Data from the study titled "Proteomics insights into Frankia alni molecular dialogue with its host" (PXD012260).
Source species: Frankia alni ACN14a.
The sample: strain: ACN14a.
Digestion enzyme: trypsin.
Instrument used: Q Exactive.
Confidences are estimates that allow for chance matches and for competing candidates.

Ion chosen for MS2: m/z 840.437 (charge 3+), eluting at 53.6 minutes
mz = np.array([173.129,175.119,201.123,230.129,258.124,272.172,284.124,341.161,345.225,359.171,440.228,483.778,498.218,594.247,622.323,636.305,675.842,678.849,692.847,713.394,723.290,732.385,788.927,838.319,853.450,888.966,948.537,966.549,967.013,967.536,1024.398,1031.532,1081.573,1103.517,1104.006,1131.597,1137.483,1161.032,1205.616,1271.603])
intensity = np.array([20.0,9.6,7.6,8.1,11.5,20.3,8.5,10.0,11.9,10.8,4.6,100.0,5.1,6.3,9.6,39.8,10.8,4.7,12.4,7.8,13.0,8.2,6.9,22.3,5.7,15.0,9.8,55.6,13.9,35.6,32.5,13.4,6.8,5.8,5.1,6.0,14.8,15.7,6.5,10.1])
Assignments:
mz,ion
175.119,y1
230.129,a2
258.124,b2
341.161,b3-H2O
345.225,y3
359.171,b3
440.228,b4-H2O
483.778,y9++
675.842,y13++
713.394,y7
732.385,y14++
788.927,y15++
853.450,y16++
888.966,y17++
948.537,y9-H2O
966.549,y9
967.013,y19++
1031.532,y20++
1081.573,y10
1131.597,y22++
What it could be:
1. WATVEGVAEIIGPDDPRPGVDAVR: 99%
Matched intensity: 52% | Bonds covered: 14 of 23 | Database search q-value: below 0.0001 | Protein: Pyridoxamine 5'-phosphate oxidase N-terminal domain-containing protein (FRAAL3662, Q0RJK7) | Residues: 78-101 | Protein's organism: Frankia alni | Observed mass: 2518.289 Da | Order not shown by the fragments: W1-A2, G6-V7, G12-D14, P16-R17, P18-D21, A22-V23
Apparently also in the isolation window: TVDSFHRELGEILWDEC(+57.02)GMAR (3+), giving b2 201.123, y5 594.247, y6 723.290, y7 838.319, y8 1024.398, y9 1137.483, b11 1271.603